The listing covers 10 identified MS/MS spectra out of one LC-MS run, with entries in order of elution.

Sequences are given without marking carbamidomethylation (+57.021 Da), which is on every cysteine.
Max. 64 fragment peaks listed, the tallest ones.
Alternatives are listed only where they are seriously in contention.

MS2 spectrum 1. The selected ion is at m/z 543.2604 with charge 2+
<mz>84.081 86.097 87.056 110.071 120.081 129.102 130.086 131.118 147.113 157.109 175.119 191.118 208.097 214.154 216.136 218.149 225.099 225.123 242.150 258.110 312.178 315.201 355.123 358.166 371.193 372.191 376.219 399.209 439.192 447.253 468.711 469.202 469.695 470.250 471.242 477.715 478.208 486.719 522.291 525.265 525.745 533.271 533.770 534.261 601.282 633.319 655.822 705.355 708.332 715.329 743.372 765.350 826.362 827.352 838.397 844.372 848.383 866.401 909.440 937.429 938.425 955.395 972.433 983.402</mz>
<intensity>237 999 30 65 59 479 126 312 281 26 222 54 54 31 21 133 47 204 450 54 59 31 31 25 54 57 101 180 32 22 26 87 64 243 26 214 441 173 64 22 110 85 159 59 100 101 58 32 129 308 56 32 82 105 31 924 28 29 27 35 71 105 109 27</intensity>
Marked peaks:
| m/z | ion |
|---|---|
| 175.119 | y1 |
| 312.178 | y2 |
| 399.209 | y3 |
| 470.250 | y4 |
| 601.282 | y5 |
| 715.329 | y6 |
| 358.166 | y6^2 |
| 844.372 | y7 |
| 972.433 | y8 |
| 486.719 | y8^2 |
| 242.150 | b2 |
| 371.193 | b3 |
| 157.109 | y1-H2O |
| 826.362 | y7-H2O |
| 827.352 | y7-NH3 |
| 955.395 | y8-NH3 |
| 477.715 | y8-H2O^2 |
| 478.208 | y8-NH3^2 |
| 225.123 | b2-NH3 |
| 214.154 | a2 |
| 534.261 | p-H2O^2 |
| 225.099 | internal SH |
| 258.110 | internal QE |
| 86.097 | imm L/I |
| 87.056 | imm N |
| 110.071 | imm H |
Rank 1: IQENMASHR
Certainty: 0.99
Backbone bonds with an ion: 8 of 8
Taxon: Nasonia vitripennis

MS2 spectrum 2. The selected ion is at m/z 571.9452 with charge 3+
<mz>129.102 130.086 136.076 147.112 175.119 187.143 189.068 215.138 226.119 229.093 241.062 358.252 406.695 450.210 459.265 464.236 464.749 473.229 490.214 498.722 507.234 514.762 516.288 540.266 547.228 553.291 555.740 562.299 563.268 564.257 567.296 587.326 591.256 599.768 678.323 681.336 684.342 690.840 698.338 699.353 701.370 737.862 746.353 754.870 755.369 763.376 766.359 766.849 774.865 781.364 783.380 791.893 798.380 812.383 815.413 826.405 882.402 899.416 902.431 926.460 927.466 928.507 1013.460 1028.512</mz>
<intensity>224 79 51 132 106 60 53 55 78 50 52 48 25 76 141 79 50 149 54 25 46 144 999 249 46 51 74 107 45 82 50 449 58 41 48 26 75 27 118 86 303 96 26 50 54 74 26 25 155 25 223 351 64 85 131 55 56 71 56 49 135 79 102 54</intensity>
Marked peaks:
| m/z | ion |
|---|---|
| 175.119 | y1 |
| 459.265 | y4 |
| 516.288 | y5 |
| 587.326 | y6 |
| 701.370 | y7 |
| 815.413 | y8 |
| 902.431 | y9 |
| 699.353 | y13^2 |
| 763.376 | y14^2 |
| 791.893 | y15^2 |
| 189.068 | b2 |
| 473.229 | b4 |
| 698.338 | b6 |
| 812.383 | b7 |
| 406.695 | b7^2 |
| 899.416 | b8 |
| 450.210 | b8^2 |
| 1013.460 | b9 |
| 507.234 | b9^2 |
| 564.257 | b10^2 |
| 599.768 | b11^2 |
| 684.342 | y7-NH3 |
| 798.380 | y8-NH3 |
| 690.840 | y13-NH3^2 |
| 754.870 | y14-NH3^2 |
| 783.380 | y15-NH3^2 |
| 498.722 | b9-NH3^2 |
| 555.740 | b10-NH3^2 |
| 591.256 | b11-NH3^2 |
| 226.119 | internal PQ |
| 229.093 | internal NN |
| 755.369 | y14-NH3^2 isotope |
Rank 1: MGQRPQNSNNAGGNLR
Certainty: 0.99
Backbone bonds with an ion: 12 of 15
Taxon: Nasonia vitripennis

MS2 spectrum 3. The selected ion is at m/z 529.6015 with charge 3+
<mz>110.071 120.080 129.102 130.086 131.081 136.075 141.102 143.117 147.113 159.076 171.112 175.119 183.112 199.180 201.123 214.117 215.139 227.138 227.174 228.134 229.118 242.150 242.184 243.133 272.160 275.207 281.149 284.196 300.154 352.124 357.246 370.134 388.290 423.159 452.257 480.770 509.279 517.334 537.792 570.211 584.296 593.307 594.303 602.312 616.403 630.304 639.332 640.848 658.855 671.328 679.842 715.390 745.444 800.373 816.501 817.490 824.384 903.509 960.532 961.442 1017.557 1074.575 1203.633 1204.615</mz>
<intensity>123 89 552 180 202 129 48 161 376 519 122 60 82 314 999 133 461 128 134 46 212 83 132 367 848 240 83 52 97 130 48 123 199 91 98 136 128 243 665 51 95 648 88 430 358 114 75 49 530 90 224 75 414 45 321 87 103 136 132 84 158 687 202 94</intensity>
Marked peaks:
| m/z | ion |
|---|---|
| 147.113 | y1 |
| 824.384 | y7 |
| 961.442 | y8 |
| 630.304 | y11^2 |
| 679.842 | y12^2 |
| 229.118 | b2 |
| 129.102 | y1-H2O |
| 130.086 | y1-NH3 |
| 671.328 | y12-NH3^2 |
| 201.123 | a2 |
| 110.071 | imm H |
| 136.075 | imm Y |
Rank 1: DIVNLAHNYSNAQK
Certainty: 0.90
Backbone bonds with an ion: 5 of 13
Probable second peptide in the scan: TGLLEGGGSAEVELKK, 3+, precursor 529.96. Ions: b2 159.076, b3 272.160, y2 275.207, y3 388.290, y4 517.334, y5 616.403, y6 745.444, y8 903.509, y9 960.532, y10 1017.557, y11 1074.575

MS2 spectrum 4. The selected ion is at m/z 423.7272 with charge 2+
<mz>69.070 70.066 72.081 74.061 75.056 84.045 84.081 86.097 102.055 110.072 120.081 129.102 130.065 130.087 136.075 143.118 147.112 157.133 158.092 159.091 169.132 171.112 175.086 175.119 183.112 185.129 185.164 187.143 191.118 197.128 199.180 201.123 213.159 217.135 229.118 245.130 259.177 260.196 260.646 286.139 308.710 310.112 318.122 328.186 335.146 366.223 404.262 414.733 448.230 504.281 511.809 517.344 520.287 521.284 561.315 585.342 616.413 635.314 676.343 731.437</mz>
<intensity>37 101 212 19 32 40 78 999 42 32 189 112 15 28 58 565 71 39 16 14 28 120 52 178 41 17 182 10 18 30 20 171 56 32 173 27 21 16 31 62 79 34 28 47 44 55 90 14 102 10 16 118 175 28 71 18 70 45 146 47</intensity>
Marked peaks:
| m/z | ion |
|---|---|
| 175.119 | y1 |
| 335.146 | y2 |
| 448.230 | y3 |
| 561.315 | y4 |
| 676.343 | y5 |
| 171.112 | b2 |
| 286.139 | b3 |
| 158.092 | y1-NH3 |
| 318.122 | y2-NH3 |
| 143.118 | a2 |
| 201.123 | internal ID-CO |
| 229.118 | internal ID |
| 86.097 | imm L/I |
Rank 1: GIDLLCR
Certainty: 0.99
Backbone bonds with an ion: 5 of 6
Taxon: Nasonia vitripennis

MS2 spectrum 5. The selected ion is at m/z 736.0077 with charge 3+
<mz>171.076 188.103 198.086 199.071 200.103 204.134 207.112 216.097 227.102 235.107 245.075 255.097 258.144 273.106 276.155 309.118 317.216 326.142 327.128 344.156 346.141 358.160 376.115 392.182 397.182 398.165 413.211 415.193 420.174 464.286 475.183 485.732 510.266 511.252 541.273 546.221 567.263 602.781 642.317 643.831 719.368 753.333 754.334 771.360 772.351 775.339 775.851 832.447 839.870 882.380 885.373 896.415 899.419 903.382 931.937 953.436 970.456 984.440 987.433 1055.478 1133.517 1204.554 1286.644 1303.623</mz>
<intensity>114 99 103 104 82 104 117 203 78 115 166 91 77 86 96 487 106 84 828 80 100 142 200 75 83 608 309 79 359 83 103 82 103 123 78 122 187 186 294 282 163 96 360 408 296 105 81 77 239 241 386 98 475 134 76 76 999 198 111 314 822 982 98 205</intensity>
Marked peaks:
| m/z | ion |
|---|---|
| 276.155 | y2 |
| 413.211 | y3 |
| 207.112 | y3^2 |
| 541.273 | y4 |
| 642.317 | y5 |
| 771.360 | y6 |
| 899.419 | y7 |
| 970.456 | y8 |
| 485.732 | y8^2 |
| 1133.517 | y9 |
| 567.263 | y9^2 |
| 1204.554 | y10 |
| 602.781 | y10^2 |
| 1303.623 | y11 |
| 839.870 | y14^2 |
| 896.415 | y15^2 |
| 931.937 | y16^2 |
| 216.097 | b2 |
| 344.156 | b3 |
| 415.193 | b4 |
| 772.351 | b7 |
| 903.382 | b8 |
| 258.144 | y2-H2O |
| 953.436 | y8-NH3 |
| 198.086 | b2-H2O |
| 199.071 | b2-NH3 |
| 326.142 | b3-H2O |
| 327.128 | b3-NH3 |
| 397.182 | b4-H2O |
| 398.165 | b4-NH3 |
| 510.266 | b5-H2O |
| 511.252 | b5-NH3 |
| 754.334 | b7-H2O |
| 885.373 | b8-H2O |
| 984.440 | b9-H2O |
| 1055.478 | b10-H2O |
| 188.103 | a2 |
| 200.103 | internal QA |
| 235.107 | internal AY |
| 245.075 | internal ED |
| 346.141 | internal DMV |
| 358.160 | internal IED |
| 376.115 | internal EDM |
| 475.183 | internal EDMV |
Rank 1: QSQAIEDMVAYAQETQHEK
Certainty: 0.99
Backbone bonds with an ion: 15 of 18
Taxon: Nasonia vitripennis

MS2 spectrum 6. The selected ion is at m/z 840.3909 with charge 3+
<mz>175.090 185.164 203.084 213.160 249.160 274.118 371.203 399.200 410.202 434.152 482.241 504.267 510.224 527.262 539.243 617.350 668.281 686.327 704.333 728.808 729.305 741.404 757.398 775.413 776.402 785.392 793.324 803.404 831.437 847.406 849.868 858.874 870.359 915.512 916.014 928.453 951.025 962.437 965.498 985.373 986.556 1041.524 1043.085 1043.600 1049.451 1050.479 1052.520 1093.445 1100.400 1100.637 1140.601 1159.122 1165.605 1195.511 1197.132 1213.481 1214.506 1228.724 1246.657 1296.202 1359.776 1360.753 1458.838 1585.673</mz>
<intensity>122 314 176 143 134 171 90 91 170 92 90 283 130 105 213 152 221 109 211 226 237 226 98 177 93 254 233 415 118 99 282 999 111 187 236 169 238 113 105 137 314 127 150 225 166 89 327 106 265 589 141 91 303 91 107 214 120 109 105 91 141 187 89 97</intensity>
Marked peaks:
| m/z | ion |
|---|---|
| 504.267 | y4 |
| 617.350 | y5 |
| 847.406 | y7 |
| 962.437 | y8 |
| 1049.451 | y9 |
| 858.874 | y16^2 |
| 704.333 | b8 |
| 803.404 | b9 |
| 849.868 | y16-H2O^2 |
| 686.327 | b8-H2O |
| 785.392 | b9-H2O |
| 249.160 | a2 |
| 775.413 | a9 |
| 410.202 | internal PPTGG |
| 539.243 | internal PPTGGE |
Rank 1: LYQGAGGGVPPTGGEESDDDLKDEL
Certainty: 0.90
Backbone bonds with an ion: 7 of 24
Taxon: Nasonia vitripennis

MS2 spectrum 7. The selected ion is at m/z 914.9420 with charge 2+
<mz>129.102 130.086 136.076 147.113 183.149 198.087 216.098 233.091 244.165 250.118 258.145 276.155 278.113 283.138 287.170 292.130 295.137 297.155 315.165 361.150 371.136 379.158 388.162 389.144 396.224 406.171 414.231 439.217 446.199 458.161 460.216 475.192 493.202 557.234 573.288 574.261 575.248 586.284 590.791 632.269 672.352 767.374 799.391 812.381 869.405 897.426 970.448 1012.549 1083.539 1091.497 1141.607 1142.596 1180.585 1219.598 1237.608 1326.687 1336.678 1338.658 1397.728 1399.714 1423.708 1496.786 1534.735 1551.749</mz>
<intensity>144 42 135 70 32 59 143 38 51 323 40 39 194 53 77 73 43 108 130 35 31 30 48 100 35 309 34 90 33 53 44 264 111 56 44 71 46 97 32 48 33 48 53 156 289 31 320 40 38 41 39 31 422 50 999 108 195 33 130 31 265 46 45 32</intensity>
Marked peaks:
| m/z | ion |
|---|---|
| 147.113 | y1 |
| 276.155 | y2 |
| 439.217 | y3 |
| 586.284 | y4 |
| 812.381 | y6 |
| 869.405 | y7 |
| 970.448 | y8 |
| 1083.539 | y9 |
| 1180.585 | y10 |
| 590.791 | y10^2 |
| 1237.608 | y11 |
| 1336.678 | y12 |
| 1423.708 | y13 |
| 278.113 | b2 |
| 406.171 | b3 |
| 493.202 | b4 |
| 129.102 | y1-H2O |
| 130.086 | y1-NH3 |
| 258.145 | y2-H2O |
| 1219.598 | y11-H2O |
| 1534.735 | y14-NH3 |
| 767.374 | y14-H2O^2 |
| 388.162 | b3-H2O |
| 389.144 | b3-NH3 |
| 475.192 | b4-H2O |
| 574.261 | b5-H2O |
| 575.248 | b5-NH3 |
| 632.269 | b6-NH3 |
| 250.118 | a2 |
| 198.087 | internal QS-H2O |
| 216.098 | internal QS |
| 292.130 | internal YQ |
| 297.155 | internal QSV-H2O |
| 315.165 | internal QSV |
| 361.150 | internal YQS-H2O |
| 379.158 | internal YQS |
| 136.076 | imm Y |
Rank 1: NYQSVGPITGPEFYEK
Certainty: 0.99
Backbone bonds with an ion: 13 of 15
Taxon: Nasonia vitripennis

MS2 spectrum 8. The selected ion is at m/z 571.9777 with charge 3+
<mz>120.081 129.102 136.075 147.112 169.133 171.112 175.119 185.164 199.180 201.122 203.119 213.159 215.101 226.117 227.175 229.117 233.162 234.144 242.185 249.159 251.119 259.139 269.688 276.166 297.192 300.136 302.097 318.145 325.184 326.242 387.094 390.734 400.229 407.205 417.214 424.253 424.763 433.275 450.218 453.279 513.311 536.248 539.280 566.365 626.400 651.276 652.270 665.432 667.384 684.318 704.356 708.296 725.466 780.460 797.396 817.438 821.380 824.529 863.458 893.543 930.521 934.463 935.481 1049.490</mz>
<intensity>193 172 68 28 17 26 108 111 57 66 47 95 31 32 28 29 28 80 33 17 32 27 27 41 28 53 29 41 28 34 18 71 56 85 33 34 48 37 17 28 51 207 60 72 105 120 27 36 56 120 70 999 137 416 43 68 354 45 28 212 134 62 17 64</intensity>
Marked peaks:
| m/z | ion |
|---|---|
| 175.119 | y1 |
| 276.166 | y2 |
| 407.205 | y3 |
| 536.248 | y4 |
| 651.276 | y5 |
| 708.296 | y6 |
| 821.380 | y7 |
| 934.463 | y8 |
| 1049.490 | y9 |
| 242.185 | b2 |
| 566.365 | b6 |
| 665.432 | b7 |
| 780.460 | b8 |
| 390.734 | b8^2 |
| 893.543 | b9 |
| 259.139 | y2-NH3 |
| 171.112 | internal LG |
| 199.180 | internal IL-CO |
| 201.122 | internal DI-CO |
| 215.101 | internal VD |
| 226.117 | internal AGP |
| 227.175 | internal IL |
| 229.117 | internal DI |
| 302.097 | internal GDE |
| 325.184 | internal AGPV |
Rank 1: IKAGPVVDILGDEMTR
Certainty: 0.99
Backbone bonds with an ion: 11 of 15
Taxon: Nasonia vitripennis

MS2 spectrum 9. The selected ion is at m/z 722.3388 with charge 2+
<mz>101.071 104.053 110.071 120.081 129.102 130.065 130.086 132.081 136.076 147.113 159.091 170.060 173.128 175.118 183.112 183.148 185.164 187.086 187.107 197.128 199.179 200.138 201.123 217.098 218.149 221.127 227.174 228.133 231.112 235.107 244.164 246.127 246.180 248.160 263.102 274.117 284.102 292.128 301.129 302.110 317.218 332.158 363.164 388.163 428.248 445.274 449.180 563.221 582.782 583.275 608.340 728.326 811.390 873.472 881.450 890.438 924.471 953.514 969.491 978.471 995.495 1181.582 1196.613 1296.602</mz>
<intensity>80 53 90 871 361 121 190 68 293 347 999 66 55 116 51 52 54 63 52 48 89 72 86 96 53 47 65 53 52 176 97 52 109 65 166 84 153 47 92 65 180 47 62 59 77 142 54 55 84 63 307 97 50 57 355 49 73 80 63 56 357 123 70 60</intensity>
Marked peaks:
| m/z | ion |
|---|---|
| 147.113 | y1 |
| 246.180 | y2 |
| 317.218 | y3 |
| 445.274 | y4 |
| 608.340 | y5 |
| 881.450 | y7 |
| 995.495 | y8 |
| 1181.582 | y9 |
| 1296.602 | y10 |
| 263.102 | b2 |
| 449.180 | b3 |
| 563.221 | b4 |
| 129.102 | y1-H2O |
| 130.086 | y1-NH3 |
| 428.248 | y4-NH3 |
| 978.471 | y8-NH3 |
| 582.782 | y9-NH3^2 |
| 235.107 | a2 |
| 292.128 | internal YQ |
| 301.129 | internal WN |
| 363.164 | internal YQA |
| 388.163 | internal NCL |
| 101.071 | imm Q |
| 120.081 | imm F |
| 136.076 | imm Y |
| 159.091 | imm W |
Rank 1: FDWNCLYQAVK
Certainty: 0.99
Backbone bonds with an ion: 9 of 10

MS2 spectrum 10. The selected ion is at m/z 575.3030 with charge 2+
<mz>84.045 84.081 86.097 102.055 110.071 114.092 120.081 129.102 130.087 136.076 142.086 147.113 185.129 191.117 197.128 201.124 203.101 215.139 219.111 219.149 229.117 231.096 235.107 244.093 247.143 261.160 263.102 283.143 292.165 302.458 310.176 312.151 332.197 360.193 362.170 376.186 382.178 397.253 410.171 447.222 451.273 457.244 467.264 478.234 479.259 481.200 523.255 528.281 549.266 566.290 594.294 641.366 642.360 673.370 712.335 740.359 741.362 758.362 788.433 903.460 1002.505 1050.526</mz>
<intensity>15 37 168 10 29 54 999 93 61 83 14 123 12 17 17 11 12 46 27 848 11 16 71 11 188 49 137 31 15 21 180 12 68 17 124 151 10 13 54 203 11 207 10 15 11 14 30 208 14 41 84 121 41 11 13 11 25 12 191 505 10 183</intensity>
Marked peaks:
| m/z | ion |
|---|---|
| 147.113 | y1 |
| 310.176 | y2 |
| 457.244 | y3 |
| 528.281 | y4 |
| 641.366 | y5 |
| 788.433 | y6 |
| 903.460 | y7 |
| 1050.526 | y8 |
| 247.143 | b2 |
| 362.170 | b3 |
| 129.102 | y1-H2O |
| 130.087 | y1-NH3 |
| 292.165 | y2-H2O |
| 219.149 | a2 |
| 185.129 | internal LA |
| 191.117 | internal AF-CO |
| 219.111 | internal AF |
| 235.107 | internal FD-CO |
| 261.160 | internal FL |
| 263.102 | internal FD |
| 332.197 | internal FLA |
| 376.186 | internal DFL |
| 382.178 | internal AFY |
| 410.171 | internal FDF |
| 447.222 | internal DFLA |
| 523.255 | internal FDFL |
| 84.081 | imm K-NH3 |
| 86.097 | imm L/I |
| 120.081 | imm F |
| 136.076 | imm Y |
Rank 1: VFDFLAFYK
Certainty: 0.99
Backbone bonds with an ion: 8 of 8
Taxon: Nasonia vitripennis

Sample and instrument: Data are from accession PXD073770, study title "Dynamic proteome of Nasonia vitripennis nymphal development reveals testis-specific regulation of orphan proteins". The sample is from Nasonia vitripennis. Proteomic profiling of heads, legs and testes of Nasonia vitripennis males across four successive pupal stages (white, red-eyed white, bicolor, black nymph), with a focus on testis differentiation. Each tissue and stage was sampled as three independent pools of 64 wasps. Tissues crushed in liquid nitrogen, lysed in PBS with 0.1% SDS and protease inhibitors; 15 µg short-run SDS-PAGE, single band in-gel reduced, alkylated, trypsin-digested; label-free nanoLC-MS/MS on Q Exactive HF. Protein cleavage by trypsin. The instrument used was Q Exactive HF.